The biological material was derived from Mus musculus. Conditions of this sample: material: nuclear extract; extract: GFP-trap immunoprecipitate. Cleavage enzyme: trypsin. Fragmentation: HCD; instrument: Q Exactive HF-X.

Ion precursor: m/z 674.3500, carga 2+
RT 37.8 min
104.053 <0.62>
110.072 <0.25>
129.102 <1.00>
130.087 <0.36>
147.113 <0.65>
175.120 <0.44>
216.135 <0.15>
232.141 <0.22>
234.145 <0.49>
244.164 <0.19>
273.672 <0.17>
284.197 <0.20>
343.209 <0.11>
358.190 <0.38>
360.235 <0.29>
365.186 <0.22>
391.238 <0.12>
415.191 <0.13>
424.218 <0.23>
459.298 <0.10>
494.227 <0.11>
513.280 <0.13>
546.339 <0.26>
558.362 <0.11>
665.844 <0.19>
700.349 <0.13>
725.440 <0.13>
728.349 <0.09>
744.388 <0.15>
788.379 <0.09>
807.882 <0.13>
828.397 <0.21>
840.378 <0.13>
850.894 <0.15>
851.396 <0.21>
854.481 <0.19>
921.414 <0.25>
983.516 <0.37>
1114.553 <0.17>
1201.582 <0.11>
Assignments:
- 147.113: y(1) +K
- 234.145: y(2) +S
- 365.186: y(3) +M
- 494.227: y(4) +E
- 513.280: b(4)
- 725.440: b(6) +IV
- 854.481: b(7) +E
- 983.516: b(8) +E
- 1114.553: b(9) +M
- 1201.582: b(10) +S
- 129.102: y(1)-H2O
- 130.087: y(1)-NH3
- 216.135: y(2)-H2O
- 665.844: p-NH3 2+
- 104.053: imm M
Best candidate: IRQDIVEEMSK
How sure: firm
Mods: none; Theoretical neutral mass: 1346.6864 Da; Precursor error: -0.7 ppm; Protein match: Terminal uridylyltransferase 4 (Tut4, B2RX14); Position in protein: 395-405; Measured neutral mass: 1346.685 Da; Residues the ladder does not order: I1-D4, I5-V6